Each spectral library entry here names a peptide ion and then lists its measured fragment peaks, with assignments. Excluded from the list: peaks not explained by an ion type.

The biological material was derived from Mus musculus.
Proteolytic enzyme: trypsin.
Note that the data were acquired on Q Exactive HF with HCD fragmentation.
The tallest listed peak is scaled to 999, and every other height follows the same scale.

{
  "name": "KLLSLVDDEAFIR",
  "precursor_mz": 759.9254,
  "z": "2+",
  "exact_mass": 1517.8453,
  "peaks": [[120.080,220,"imm F"],[129.113,48,"imm R"],[158.092,31,"y1-NH3"],[173.128,166,"int LS-CO"],[175.118,383,"y1"],[183.111,29,"int LS-H2O"],[199.179,76,"int LL-CO"],[201.086,31,"int EA"],[201.123,141,"int LS"],[214.191,105,"a2"],[224.174,171,"b2-H2O"],[225.159,116,"b2-NH3"],[227.174,74,"int LL"],[242.185,260,"b2"],[288.202,30,"y2"],[296.196,114,"int LLS-H2O"],[314.206,92,"int LLS"],[327.274,107,"a3"],[337.258,245,"b3-H2O"],[338.246,33,"b3-NH3"],[355.268,222,"b3"],[418.242,29,"y3-NH3"],[424.287,83,"b4-H2O"],[442.300,95,"b4"],[506.308,214,"y4"],[527.387,46,"a5"],[537.373,35,"b5-H2O"],[555.385,126,"b5"],[626.456,28,"a6"],[635.349,377,"y5"],[654.449,78,"b6"],[750.376,326,"y6"],[865.401,540,"y7"],[884.498,31,"b8"],[964.466,710,"y8"],[1077.551,436,"y9"],[1084.585,30,"b10"],[1146.566,79,"y10-H2O"],[1164.583,999,"y10"],[1259.658,32,"y11-H2O"],[1277.667,979,"y11"],[1390.745,366,"y12"]]
}
Chance of being right: 99%

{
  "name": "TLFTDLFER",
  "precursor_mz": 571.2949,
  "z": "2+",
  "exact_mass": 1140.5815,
  "peaks": [[120.081,311,"imm F"],[175.118,129,"y1"],[187.143,999,"a2"],[215.138,213,"b2"],[221.127,48,"int FT-CO"],[231.112,14,"int FT-H2O"],[249.122,38,"int FT"],[277.118,16,"int FE"],[287.135,18,"y2-NH3"],[304.162,17,"y2"],[330.164,16,"int TDL"],[346.138,20,"int FTD-H2O"],[362.205,15,"b3"],[364.148,39,"int FTD"],[434.201,32,"y3-NH3"],[451.228,48,"y3"],[477.233,18,"int LFTD"],[564.311,197,"y4"],[679.338,129,"y5"],[780.384,228,"y6"],[909.446,38,"y7-H2O"],[927.452,503,"y7"]]
}
Chance of being right: 99%